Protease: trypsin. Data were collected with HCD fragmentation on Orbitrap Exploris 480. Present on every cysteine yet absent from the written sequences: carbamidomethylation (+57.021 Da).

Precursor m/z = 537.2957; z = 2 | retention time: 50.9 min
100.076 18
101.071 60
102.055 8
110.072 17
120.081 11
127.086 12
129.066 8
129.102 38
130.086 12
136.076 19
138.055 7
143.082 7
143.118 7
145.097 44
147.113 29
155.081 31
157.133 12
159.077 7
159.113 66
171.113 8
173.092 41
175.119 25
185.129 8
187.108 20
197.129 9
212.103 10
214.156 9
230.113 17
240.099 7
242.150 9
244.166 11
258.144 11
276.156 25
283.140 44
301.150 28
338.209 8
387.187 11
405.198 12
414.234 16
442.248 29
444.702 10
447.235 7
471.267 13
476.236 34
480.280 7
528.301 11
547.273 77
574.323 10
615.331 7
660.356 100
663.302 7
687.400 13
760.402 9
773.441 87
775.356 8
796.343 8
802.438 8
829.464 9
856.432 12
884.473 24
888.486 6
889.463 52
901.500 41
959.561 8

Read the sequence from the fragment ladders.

The precursor's neutral mass is 1072.577 Da, given m/z 537.2957 and charge 2+.

Reading the y ions from the C-terminus, with water plus a proton (19.018) as the start:
y1 147.113: +128.095 = K
y2 276.156: +129.043 = E
y3 405.198: +129.042 = E
y4 476.236: +71.038 = A
y5 547.273: +71.037 = A
y6 660.356: +113.083 = L/I
y7 773.441: +113.085 = L/I
y8 901.500: +128.059 = Q
From the final y ion to the full peptide (MH+): 172.08 = a gap (could be A + T, in either order)

With a proton (1.007) as the starting point, the b ladder from the N-terminus reads:
b2 173.092: +172.085 = a gap (could be A + T, in either order)
b3 301.150: +128.058 = Q
b4 414.234: +113.084 = L/I

Together the steps give [172.085]QLLAAEEK, with each open stretch written as its mass. Mass does not tell L from I, so L stands for either.

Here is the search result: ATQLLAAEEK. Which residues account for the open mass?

Gap 172.085 -> AT (172.085)
Calculated mass 1072.576 Da; observed 1072.577 Da.

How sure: 99%
Peak identities:
y6 660.356
y7 773.441
y5 547.273
immonium Q 101.071
b3-H2O 283.140
a2 145.097
y8 901.500
b2 173.092
y1-H2O 129.102
y4 476.236
b2-H2O 155.081
y1 147.113
y8-H2O^2 442.248
b3 301.150
y2 276.156
y8-NH3 884.473
internal-TQ 230.113
b4 414.234
internal-LA-CO 157.133
y1-NH3 130.086
y3 405.198
y2-H2O 258.144
y3-H2O 387.187
internal-TQ-H2O 212.103
internal-QL 242.150
internal-QL-CO 214.156
immonium E 102.055
internal-LA 185.129
internal-AA 143.082